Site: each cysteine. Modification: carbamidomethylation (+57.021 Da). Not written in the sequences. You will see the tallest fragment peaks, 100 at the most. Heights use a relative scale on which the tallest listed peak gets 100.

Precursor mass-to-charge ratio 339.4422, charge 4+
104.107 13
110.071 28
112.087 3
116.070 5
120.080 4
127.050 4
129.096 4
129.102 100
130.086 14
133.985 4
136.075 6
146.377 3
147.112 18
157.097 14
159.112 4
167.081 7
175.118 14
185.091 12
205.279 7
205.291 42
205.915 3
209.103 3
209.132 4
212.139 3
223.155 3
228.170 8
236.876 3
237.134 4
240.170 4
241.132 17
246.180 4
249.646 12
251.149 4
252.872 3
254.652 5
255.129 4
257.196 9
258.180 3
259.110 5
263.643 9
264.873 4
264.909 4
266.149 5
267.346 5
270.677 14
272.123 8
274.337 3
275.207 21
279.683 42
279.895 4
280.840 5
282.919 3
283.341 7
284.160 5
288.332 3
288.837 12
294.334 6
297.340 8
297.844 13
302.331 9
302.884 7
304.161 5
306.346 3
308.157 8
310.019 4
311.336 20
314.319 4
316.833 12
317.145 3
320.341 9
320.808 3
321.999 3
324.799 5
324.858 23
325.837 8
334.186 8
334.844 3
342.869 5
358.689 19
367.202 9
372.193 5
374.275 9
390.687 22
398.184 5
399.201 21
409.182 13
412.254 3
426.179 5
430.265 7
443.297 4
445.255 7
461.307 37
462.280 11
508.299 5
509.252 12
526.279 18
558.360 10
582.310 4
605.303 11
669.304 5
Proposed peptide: KM[Oxidation]LHVGDPSVKK
Confidence: 99%
Modifications: oxidation on M2
Calculated monoisotopic mass: 1353.7439 Da
Mass error: -3.1 ppm
Intensity explained: 47%
Bond coverage: 6 of 11
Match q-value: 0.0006
Matched peaks: 110.071 [immonium H], 129.102 [y1-H2O], 130.086 [y1-NH3], 147.112 [y1], 212.139 [b2-CH4SO], 255.129 [b4-NH3²⁺], 257.196 [y2-H2O], 258.180 [y2-NH3], 259.110 [b2-NH3], 263.643 [b4²⁺], 266.149 [internal PSV-H2O], 270.677 [y5-H2O²⁺], 272.123 [internal VGD], 275.207 [y2], 279.683 [y5²⁺], 284.160 [internal PSV], 372.193 [b3-NH3], 374.275 [y3], 390.687 [b7-NH3²⁺], 398.184 [internal M[Oxidation]LH], 399.201 [b7²⁺], 409.182 [internal HVGD], 412.254 [internal PSVK], 443.297 [y4-H2O], 461.307 [y4], 462.280 [b4-CH4SO], 509.252 [b4-NH3], 526.279 [b4], 558.360 [y5]

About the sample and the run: Organism of origin: Mus musculus. Experimental condition: genotype: wild type; treatment: anti-DBT antibody pull-down. Peptides were produced with trypsin as the protease. The instrument was Q Exactive, and the fragmentation method was HCD.